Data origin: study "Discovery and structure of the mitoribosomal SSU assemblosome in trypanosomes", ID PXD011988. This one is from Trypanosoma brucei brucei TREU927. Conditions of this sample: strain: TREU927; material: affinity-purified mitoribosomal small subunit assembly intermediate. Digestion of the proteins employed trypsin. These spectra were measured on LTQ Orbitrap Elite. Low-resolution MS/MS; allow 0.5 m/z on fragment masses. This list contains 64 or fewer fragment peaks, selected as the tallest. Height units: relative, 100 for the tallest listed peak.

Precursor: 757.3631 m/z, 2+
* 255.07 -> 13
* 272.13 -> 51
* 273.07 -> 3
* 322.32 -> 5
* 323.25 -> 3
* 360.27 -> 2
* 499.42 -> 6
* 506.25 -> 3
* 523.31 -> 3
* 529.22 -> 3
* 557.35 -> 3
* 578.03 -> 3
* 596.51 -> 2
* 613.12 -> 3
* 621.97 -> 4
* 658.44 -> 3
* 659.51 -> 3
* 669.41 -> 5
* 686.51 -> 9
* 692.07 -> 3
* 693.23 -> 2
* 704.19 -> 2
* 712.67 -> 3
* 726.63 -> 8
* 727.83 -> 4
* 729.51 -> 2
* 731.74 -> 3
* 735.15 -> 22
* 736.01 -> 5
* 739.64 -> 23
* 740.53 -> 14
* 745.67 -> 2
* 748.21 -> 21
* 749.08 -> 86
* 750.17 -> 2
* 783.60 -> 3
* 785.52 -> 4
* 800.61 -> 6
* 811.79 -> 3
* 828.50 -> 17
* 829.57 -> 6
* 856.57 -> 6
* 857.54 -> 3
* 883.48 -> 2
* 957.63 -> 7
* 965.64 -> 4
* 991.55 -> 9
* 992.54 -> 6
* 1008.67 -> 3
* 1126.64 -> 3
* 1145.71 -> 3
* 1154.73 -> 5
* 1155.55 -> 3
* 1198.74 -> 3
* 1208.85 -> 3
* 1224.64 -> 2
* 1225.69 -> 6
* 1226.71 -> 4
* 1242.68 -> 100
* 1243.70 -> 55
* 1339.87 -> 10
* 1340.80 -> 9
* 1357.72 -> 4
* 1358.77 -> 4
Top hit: RDPGMTAVYYANR, probability 99%
PTMs: none
Theoretical neutral mass: 1512.7143 Da
Backbone bonds with an ion: 10 of 12
From protein: Uncharacterized protein (Tb10.6k15.2640, Q38AH3)
Stretches of unproven order: G4-M5, A11-N12
Fragment assignments:
1242.68 y11
1243.70 y11 iso1
272.13 b2
748.21 prec-18^2
828.50 b8
1339.87 b12
1340.80 b12 iso1
686.51 y5
991.55 b9
957.63 y8
829.57 b8 iso1
992.54 b9 iso1
856.57 y7
1154.73 b10
669.41 y5-17
785.52 y6
621.97 y11^2
1357.72 y12
1155.55 b10 iso1
523.31 y4
1126.64 a10
1145.71 y10
658.44 b6
557.35 b5
857.54 y7 iso1
1224.64 y11-18
360.27 y3
729.51 b7